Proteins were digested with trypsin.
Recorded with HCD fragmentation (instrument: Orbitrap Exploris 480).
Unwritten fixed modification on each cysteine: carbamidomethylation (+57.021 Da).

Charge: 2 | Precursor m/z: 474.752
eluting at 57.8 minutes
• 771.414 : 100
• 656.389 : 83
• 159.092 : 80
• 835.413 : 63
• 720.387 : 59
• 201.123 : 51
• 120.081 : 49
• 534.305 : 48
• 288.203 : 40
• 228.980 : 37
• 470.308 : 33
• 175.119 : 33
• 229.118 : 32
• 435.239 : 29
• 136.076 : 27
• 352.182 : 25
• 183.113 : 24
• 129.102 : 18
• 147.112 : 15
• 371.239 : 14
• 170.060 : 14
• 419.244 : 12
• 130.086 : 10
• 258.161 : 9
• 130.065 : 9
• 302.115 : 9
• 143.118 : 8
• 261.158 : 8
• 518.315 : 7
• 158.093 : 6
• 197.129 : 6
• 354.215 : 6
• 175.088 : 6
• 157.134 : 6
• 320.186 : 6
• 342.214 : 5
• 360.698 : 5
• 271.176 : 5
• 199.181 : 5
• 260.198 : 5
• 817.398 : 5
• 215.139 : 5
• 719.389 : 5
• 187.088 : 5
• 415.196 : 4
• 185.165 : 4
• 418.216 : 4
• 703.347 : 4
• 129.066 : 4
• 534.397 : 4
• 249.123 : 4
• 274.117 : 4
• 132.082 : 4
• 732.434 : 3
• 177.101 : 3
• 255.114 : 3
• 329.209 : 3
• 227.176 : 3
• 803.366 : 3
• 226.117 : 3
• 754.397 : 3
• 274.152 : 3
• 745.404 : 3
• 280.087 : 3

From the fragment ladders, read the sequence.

The precursor sits at m/z 474.752 with charge 2+, so the neutral mass is 947.489 Da.

y-ion series, C-terminus onward, starting at 19.018 (water plus a proton):
y1 175.119: +156.101 = R
y2 288.203: +113.084 = L/I
y3 435.239: +147.036 = M(+15.99)
y4 534.305: +99.066 = V
y5 720.387: +186.082 = W
y6 835.413: +115.026 = D
Between the last y ion and the whole peptide (MH+): 113.08 = L/I

b ladder, read from the N-terminal end, beginning with a proton (1.007):
b2 229.118: +228.111 = a gap that could be D + L/I, or E + V, or M + P
b3 415.196: +186.078 = W

Answer: the peptide is IDWVM[Oxidation]LR, with calculated mass 947.490 Da. The masses do not tell L from I, so that choice is not read from the ladders.

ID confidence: confident
Peak labels: 158.09 -> y1-17, 159.09 -> Imm-W, 175.12 -> y1, 201.12 -> a2, 229.12 -> b2, 271.18 -> y2-17, 274.12 -> int. DW-28, 288.20 -> y2, 302.12 -> int. DW, 352.18 -> y5-17^2+, 360.70 -> y5^2+, 371.24 -> y3-64, 415.20 -> b3, 418.22 -> y6^2+, 435.24 -> y3, 470.31 -> y4-64, 534.31 -> y4, 656.39 -> y5-64, 720.39 -> y5, 771.41 -> y6-64, 817.40 -> y6-18, 835.41 -> y6